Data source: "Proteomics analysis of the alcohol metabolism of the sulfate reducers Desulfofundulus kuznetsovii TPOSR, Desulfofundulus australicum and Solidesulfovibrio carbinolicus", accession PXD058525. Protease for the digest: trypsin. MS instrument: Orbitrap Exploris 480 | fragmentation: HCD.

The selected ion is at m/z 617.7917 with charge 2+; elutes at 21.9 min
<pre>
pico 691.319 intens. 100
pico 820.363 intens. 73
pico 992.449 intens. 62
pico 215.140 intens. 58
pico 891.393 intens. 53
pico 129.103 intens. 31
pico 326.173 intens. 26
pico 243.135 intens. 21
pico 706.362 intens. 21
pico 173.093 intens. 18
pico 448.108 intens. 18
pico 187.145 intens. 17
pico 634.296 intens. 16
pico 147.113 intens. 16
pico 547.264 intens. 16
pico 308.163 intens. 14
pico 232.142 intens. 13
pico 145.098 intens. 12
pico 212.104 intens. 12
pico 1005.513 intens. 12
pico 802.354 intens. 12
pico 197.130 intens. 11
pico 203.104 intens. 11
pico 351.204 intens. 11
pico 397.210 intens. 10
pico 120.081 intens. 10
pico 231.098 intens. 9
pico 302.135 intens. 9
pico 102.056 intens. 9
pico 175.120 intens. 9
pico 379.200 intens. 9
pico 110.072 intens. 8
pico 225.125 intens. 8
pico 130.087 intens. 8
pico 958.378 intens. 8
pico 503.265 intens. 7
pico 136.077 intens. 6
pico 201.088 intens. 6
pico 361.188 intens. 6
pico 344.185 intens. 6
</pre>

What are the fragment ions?
ion	m/z
y1 +R	175.120
y2 +G	232.142
y3 +E	361.188
y4 +W	547.264
y5 +S	634.296
y6 +G	691.319
y7 +E	820.363
y8 +A	891.393
y9 +T	992.449
b2 +EL	243.135
b3 +T	344.185
y7-H2O	802.354
b2-H2O	225.125
b3-H2O	326.173
b4-H2O	397.210
a1	102.056
a2	215.140
int(TA-CO)	145.098
int(TA)	173.093
int(AE)	201.088
int(TAE)	302.135

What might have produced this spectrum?
ELTAEGSWEGR (near certain, 99%)

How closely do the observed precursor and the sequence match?
Since the calculated m/z is 617.7886, the error works out to +5.1 ppm.

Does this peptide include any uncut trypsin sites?
It has none.